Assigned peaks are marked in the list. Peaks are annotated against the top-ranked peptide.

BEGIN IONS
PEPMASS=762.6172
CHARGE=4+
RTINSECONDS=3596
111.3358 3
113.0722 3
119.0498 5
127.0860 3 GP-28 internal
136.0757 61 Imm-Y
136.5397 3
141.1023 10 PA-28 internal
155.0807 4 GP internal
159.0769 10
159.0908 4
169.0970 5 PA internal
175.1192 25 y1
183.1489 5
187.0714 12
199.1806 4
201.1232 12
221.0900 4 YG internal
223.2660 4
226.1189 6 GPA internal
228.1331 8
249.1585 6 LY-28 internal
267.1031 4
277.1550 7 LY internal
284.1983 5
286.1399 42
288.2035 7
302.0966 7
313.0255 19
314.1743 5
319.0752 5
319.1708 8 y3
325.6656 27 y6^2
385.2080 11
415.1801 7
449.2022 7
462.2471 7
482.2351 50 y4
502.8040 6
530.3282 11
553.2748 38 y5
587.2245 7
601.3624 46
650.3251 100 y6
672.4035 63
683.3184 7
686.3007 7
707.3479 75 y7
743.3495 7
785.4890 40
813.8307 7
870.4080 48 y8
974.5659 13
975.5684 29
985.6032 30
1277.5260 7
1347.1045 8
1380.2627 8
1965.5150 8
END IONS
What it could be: {"[Carbamyl]-MTDLYHYITSYVVHGQIIYGPAYSGR": "probable, 90%"}
Elemental formula: C140H203N35O40S | Monoisotopic mass: 3046.4647 Da | Precursor mass error: -8.2 ppm | Share of listed intensity explained: 49% | Protein: Pregnancy-specific beta-1-glycoprotein 6 (PSG6, Q00889) | Location: 72-97 | Measured neutral mass: 3046.440 Da | Stretches of unproven order: M1-I18, S24-G25

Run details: The sample was sourced from Homo sapiens. Precursor fragmentation: HCD.